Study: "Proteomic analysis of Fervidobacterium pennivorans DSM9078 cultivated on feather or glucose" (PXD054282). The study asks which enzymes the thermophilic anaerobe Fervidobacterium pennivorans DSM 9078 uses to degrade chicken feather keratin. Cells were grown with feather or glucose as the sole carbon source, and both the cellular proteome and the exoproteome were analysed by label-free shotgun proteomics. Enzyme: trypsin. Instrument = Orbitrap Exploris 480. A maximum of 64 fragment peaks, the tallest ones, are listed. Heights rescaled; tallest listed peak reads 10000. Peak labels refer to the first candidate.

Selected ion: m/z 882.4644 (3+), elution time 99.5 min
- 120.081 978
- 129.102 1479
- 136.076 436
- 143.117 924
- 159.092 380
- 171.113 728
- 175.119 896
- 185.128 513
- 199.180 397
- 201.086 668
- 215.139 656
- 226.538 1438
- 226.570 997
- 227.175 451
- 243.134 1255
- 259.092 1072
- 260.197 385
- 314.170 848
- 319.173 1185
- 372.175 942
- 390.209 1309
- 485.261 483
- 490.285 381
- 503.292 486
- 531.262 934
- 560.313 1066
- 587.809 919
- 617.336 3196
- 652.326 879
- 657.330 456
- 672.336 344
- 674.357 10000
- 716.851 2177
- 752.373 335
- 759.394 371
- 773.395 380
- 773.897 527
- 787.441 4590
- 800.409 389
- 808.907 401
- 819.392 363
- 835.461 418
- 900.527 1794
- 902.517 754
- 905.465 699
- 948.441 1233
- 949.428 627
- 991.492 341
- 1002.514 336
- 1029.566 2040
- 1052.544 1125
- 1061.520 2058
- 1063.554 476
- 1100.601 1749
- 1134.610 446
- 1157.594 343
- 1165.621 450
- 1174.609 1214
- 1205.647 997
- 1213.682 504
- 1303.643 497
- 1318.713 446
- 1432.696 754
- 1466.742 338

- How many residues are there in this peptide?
  Residues: 26.

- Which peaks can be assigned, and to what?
  175.119  y1
319.173  y3
390.209  y4
503.292  y5
560.313  y6
617.336  y7
674.357  y8
787.441  y9
900.527  y10
1029.566  y11
1100.601  y12
1213.682  y13
672.336  b7
819.392  b8
948.441  b9
1061.520  b10
531.262  b10++
1174.609  b11
587.809  b11++
1303.643  b12
652.326  b12++
1432.696  b13
716.851  b13++
773.395  b14++
808.907  b15++
657.330  y8-NH3
1157.594  b11-NH3
800.409  b15-NH3++
129.102  a2
143.117  int. LG-CO
171.113  int. LG
185.128  int. LA
199.180  int. LL-CO
201.086  int. AE
215.139  int. EL-CO
227.175  int. LL
243.134  int. EL
259.092  int. EE
314.170  int. ELA
372.175  int. LEE
485.261  int. ELLE
120.081  imm. F
773.897  b14++ isotope

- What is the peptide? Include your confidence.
  GVGSKENFELLEELAELLGGGIAGSR
Confidence in the match: very strong, 99%

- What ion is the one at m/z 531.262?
  Ion b10++ is the peak at m/z 531.262: the first 10 residues (GVGSKENFEL), charge 2+.

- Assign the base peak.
  m/z: 674.357 | Ion: y8 | Description: the last 8 residues (GGGIAGSR), charge 1+

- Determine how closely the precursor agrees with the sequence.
  From the calculated m/z, 882.4642, an error of +0.2 ppm follows.